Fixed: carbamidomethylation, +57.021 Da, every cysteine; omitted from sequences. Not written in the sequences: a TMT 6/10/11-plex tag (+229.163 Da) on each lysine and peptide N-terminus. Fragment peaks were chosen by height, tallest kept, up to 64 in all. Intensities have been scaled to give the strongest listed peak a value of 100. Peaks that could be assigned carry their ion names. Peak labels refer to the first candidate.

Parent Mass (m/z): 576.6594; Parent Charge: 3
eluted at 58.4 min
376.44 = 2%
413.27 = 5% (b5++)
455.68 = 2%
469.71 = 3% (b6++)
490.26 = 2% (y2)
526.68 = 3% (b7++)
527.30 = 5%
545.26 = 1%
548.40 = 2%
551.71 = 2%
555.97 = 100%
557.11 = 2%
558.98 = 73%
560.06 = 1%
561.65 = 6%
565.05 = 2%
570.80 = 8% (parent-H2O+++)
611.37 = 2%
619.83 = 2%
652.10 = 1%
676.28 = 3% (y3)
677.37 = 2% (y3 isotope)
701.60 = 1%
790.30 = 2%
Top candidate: VFPHDINWNK
Estimated probability: 0.90
Modifications: only the fixed ones
Chemical formula: C76[13C]8H124N18[15N]2O19
Theoretical neutral mass: 1726.9561 Da
Precursor error: +0.2 ppm
Matched intensity: 12%
Bond coverage: 4 of 9
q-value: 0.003
Species: Mus musculus
Measured neutral mass: 1726.956 Da

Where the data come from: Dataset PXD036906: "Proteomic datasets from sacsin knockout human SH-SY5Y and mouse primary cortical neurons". This one is from Mus musculus. The sample was digested using trypsin. Fragmentation used: CID. Fragment m/z values are accurate only to about 0.5.